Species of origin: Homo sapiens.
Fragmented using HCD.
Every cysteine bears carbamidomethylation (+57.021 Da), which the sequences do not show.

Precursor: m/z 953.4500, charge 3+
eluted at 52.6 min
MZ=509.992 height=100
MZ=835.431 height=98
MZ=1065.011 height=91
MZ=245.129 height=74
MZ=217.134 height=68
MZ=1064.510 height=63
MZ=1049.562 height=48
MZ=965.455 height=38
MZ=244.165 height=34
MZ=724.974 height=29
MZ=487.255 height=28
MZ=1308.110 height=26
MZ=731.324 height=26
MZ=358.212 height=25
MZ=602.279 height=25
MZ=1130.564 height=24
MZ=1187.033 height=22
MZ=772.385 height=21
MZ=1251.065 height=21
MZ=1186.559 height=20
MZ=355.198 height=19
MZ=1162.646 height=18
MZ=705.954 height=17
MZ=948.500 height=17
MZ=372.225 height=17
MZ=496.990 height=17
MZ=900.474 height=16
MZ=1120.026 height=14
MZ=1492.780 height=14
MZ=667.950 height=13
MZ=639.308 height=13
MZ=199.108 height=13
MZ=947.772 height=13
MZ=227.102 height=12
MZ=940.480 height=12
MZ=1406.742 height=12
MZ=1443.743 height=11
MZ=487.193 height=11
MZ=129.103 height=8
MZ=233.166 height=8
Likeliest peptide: PFLEDEPTPEMEELATEKGDLDQPK
Match confidence: 0.99
Modifications: none
Error: +2.3 ppm
Bonds covered: 13 of 24
Measured neutral mass: 2857.328 Da
Residues whose order the peaks leave open: P1-F2, P7-T8, P9-E12, E13-A15, T16-E17, G19-L21, P24-K25
Peak annotations: 129.103 y1-H2O+, 199.108 PT internal, 217.134 a2+, 227.102 EP internal, 244.165 y2+, 245.129 b2+, 355.198 y3-NH3+, 358.212 b3+, 372.225 y3+, 487.255 b4+, 602.279 b5+, 731.324 b6+, 772.385 y7+, 900.474 y8+, 947.772 precursor-NH3+++, 965.455 y17++, 1064.510 y19++, 1065.011 y19++ iso1, 1120.026 y20-H2O++, 1130.564 y10+, 1186.559 b21++, 1251.065 y22++, 1443.743 y13+